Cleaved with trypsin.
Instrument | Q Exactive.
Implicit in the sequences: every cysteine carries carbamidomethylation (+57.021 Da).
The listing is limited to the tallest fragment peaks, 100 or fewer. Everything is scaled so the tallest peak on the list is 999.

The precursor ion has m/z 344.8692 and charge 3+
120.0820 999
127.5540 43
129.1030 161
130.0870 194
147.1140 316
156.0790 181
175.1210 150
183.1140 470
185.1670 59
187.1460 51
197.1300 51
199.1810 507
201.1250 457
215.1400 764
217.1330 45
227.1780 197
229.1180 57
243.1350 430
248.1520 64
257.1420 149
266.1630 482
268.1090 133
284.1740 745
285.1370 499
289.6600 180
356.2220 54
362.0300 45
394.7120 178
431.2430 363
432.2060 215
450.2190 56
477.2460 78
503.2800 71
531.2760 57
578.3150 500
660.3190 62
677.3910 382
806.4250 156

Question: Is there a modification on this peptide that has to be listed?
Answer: No, there is none to report.

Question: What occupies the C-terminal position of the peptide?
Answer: Residue: lysine (K).

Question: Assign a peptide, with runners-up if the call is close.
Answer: LLEVFFHK [confident, 99%]

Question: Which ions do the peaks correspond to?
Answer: imm. F = 120.08, y1-H2O = 129.10, y1-NH3 = 130.09, y1 = 147.11, a2 = 199.18, int EV-CO = 201.13, int LE-CO = 215.14, b2 = 227.18, int EV = 229.12, int LE = 243.14, int FH-CO = 257.14, y2-H2O = 266.16, y2 = 284.17, int FH = 285.14, y4²⁺ = 289.66, b3 = 356.22, y6-H2O²⁺ = 394.71, y3 = 431.24, int FFH = 432.21, int VFFH = 531.28, y4 = 578.32, y6 = 806.43

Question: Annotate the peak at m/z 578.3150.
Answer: m/z: 578.3150 | Ion: y4 | Description: the last 4 residues (FFHK), charge 1+

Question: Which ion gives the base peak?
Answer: m/z 120.0820 represents imm. F, namely the immonium ion of phenylalanine.

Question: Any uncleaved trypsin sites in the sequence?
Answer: None.